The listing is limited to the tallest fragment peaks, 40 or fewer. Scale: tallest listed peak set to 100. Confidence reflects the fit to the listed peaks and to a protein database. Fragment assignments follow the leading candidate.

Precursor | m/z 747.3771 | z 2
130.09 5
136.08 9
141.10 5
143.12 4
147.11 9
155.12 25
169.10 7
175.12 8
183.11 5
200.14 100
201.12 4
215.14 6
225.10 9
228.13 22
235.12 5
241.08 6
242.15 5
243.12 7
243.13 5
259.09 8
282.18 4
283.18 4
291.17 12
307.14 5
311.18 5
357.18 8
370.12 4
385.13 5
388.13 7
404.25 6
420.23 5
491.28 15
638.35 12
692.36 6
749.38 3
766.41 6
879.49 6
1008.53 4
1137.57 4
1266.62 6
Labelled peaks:
| m/z | ion |
|---|---|
| 200.14 | a2 |
| 228.13 | b2 |
| 491.28 | y5 |
| 638.35 | y6 |
| 291.17 | y3 |
| 147.11 | y1 |
| 259.09 | int EE |
| 357.18 | b3 |
| 388.13 | int EEE |
| 879.49 | y8 |
| 766.41 | y7 |
| 241.08 | int EE-H2O |
| 404.25 | y4 |
| 1266.62 | y11 |
| 215.14 | int IE-CO |
| 242.15 | int LQ |
| 130.09 | y1-NH3 |
| 243.13 | int IE |
| 183.11 | int SL-H2O |
| 370.12 | int EEE-H2O |
| 1137.57 | y10 |
| 1008.53 | y9 |
| 201.12 | int SL |
| 749.38 | y7-NH3 |
Putative IDs:
1. [+57.0215]-GIEEELQFSLGSK - 0.70
Neutral mass: 1492.740 Da

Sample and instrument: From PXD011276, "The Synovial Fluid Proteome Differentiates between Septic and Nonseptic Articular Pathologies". Taxon: Equus caballus. Sample details: material: synovial fluid; health: osteochondrosis; extract: ProteoMiner low-abundance protein enrichment, on-bead tryptic digest. The proteins were cleaved with trypsin. Run on Q Exactive.